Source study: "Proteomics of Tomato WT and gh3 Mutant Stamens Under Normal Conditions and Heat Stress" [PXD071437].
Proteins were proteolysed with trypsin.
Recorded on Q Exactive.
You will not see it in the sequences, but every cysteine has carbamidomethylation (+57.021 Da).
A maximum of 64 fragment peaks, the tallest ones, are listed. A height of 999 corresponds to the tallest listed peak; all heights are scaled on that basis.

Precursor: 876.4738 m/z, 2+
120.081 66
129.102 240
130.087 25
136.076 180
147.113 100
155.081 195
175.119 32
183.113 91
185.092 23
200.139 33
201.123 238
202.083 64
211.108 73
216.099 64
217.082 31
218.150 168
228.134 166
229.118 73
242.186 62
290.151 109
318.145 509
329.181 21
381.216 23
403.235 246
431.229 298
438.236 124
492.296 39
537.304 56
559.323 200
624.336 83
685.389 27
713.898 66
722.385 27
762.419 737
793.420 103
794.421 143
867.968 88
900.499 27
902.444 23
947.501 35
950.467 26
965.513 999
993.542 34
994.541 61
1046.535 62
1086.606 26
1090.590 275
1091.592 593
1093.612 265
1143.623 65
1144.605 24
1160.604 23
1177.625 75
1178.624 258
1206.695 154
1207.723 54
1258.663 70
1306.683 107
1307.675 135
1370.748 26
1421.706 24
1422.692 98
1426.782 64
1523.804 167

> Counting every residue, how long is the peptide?
16 residues long.

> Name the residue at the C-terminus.
K, lysine.

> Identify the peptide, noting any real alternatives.
EVPGYLKPMLSVGYAK [99%]

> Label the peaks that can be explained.
- 129.102: y1-H2O
- 130.087: y1-NH3
- 136.076: imm. Y
- 147.113: y1
- 155.081: PG internal
- 200.139: y2-H2O
- 201.123: a2
- 211.108: b2-H2O
- 218.150: y2
- 229.118: b2
- 242.186: LK internal
- 318.145: PGY internal
- 381.216: y3
- 431.229: PGYL internal
- 438.236: y4
- 537.304: y5
- 559.323: PGYLK internal
- 624.336: y6
- 685.389: y12++
- 713.898: y13++
- 762.419: y14++
- 794.421: b15-H2O++
- 867.968: prec-NH3++
- 947.501: y9-H2O
- 965.513: y9
- 1093.612: y10
- 1206.695: y11
- 1426.782: y13
Probable second peptide in the scan: LNTDESPSIATEFGIR, charge 2, m/z 875.43; its peaks: y1 175.119, b2 228.134, b3 329.181, y4 492.296, y6 722.385, y7 793.420, y9 993.542, y10 1090.590, y11 1177.625